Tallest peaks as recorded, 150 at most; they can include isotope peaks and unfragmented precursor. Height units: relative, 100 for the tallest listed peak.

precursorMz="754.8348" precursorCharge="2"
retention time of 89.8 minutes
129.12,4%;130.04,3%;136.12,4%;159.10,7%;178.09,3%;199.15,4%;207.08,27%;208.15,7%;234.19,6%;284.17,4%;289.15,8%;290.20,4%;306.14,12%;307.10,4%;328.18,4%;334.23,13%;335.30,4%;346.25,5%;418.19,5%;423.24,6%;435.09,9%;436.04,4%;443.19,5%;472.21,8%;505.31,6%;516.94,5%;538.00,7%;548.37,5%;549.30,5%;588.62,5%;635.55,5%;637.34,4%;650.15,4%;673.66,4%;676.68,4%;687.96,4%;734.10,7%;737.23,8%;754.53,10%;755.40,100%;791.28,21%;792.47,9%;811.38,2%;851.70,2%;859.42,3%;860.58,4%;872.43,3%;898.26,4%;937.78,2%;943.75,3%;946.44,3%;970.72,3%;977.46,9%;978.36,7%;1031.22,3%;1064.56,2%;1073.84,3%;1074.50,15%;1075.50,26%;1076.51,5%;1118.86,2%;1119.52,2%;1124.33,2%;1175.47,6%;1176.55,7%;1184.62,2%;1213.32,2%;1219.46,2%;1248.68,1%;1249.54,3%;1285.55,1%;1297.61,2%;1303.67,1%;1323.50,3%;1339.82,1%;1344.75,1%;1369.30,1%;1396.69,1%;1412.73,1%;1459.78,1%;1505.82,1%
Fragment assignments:
* 234.19 = y2
* 637.34 = y5
* 734.10 = y6
* 791.28 = y7
* 977.46 = y8
* 1074.50 = y9
* 538.00 = y9^2
* 1175.47 = y10
* 334.23 = b2
* 435.09 = b3
* 872.43 = b7
* 129.12 = y1-H2O
* 1344.75 = b11-H2O
* 306.14 = a2
* 792.47 = y7 iso1
* 978.36 = y8 iso1
ID: WFTPWGPDQC[Carbamidomethyl]SK, probability 0.99
PTMs: carbamidomethylation on C10
Calculated monoisotopic mass: 1507.6554 Da
Error: -0.3 ppm
Explained intensity: 26%

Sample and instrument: The specimen is from Danio rerio. Recorded for this sample: material: extracellular vesicles. Peptides were produced with trypsin as the protease. Note that the data were acquired on LTQ Orbitrap with HCD fragmentation. MS2 resolution: low (0.5 m/z tolerance).